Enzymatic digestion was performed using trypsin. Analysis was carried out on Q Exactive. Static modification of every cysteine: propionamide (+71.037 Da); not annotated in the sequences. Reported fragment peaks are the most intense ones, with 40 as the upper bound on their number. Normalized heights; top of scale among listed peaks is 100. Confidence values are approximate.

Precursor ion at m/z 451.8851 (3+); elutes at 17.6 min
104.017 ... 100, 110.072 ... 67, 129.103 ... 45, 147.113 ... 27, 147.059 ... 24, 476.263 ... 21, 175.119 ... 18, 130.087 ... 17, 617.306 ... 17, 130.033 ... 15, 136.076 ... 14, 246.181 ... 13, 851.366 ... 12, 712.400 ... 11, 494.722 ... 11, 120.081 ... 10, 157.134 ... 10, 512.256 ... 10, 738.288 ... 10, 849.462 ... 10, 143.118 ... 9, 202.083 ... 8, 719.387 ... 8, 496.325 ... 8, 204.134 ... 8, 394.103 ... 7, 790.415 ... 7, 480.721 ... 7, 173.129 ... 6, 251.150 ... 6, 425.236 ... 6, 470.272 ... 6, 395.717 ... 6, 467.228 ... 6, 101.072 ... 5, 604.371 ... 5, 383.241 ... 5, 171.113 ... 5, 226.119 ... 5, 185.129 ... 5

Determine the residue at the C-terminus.
K = lysine.

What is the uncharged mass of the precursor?
The value is 1352.633 Da, the product of (m/z − 1.00728) and 3.

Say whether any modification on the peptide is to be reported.
No modifications to list.

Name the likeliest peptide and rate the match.
CGVCHTDLHVK (confident, 99%)

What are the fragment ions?
  110.072 immonium H
  129.103 y1-H2O
  130.087 y1-NH3
  147.059 a1
  147.113 y1
  246.181 y2
  383.241 y3
  425.236 y7^2
  467.228 HTDL internal
  496.325 y4
  512.256 y8^2
  712.400 y6
  849.462 y7